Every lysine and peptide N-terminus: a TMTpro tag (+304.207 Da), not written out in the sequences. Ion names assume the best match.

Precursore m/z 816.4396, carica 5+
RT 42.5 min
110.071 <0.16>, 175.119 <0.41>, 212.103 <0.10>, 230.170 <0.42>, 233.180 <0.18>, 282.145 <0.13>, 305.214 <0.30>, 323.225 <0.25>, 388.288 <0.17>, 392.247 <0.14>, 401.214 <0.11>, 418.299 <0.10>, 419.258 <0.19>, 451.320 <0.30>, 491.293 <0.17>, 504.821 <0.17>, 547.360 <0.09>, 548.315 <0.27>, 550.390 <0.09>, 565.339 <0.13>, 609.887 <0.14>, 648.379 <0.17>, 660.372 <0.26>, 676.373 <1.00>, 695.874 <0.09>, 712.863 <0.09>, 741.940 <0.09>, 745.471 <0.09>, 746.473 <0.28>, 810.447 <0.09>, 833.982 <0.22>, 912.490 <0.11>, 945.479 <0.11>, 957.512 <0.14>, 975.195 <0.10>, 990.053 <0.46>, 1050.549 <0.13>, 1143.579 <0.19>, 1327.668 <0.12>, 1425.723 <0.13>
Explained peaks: 175.119: y1+; 401.214: y3+; 741.940: y10++; 833.982: y12++; 990.053: y15++; 660.372: y15+++; 975.195: y24+++; 491.293: b1+; 548.315: b2+; 676.373: b3+; 957.512: b6+; 1050.549: b17++; 648.379: a3+; 212.103: internal PN; 282.145: internal PPS; 305.214: whole tag
Proposed peptide: WGQPPSPTPVPRPPDADPNTPSPKPLEGRPER
P(correct): 0.90
PTMs: only the fixed ones
Precursor mass error: -1.6 ppm
Explained intensity: 52%
Bond coverage: 10 of 31

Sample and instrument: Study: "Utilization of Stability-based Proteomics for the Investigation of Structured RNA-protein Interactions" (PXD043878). The sample was obtained from Homo sapiens. Recorded for this sample: strain: LNCaP; material: nuclear lysate. Cleaved with trypsin. MS2 spectra: HCD, acquired on Orbitrap Exploris 480.